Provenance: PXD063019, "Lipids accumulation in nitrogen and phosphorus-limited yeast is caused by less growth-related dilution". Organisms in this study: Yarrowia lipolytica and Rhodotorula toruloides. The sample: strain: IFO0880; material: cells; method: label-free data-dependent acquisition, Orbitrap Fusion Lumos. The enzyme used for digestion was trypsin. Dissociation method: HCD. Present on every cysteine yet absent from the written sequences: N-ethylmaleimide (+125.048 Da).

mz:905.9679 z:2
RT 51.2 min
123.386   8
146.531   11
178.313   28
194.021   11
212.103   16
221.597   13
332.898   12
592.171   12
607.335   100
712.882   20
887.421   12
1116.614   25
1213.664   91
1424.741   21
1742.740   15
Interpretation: IDASPNPPNPTLYQGVK (0.60)
Annotation: 212.103 [int(PN)], 607.335 [y11++], 712.882 [y13++], 1116.614 [y10], 1213.664 [y11]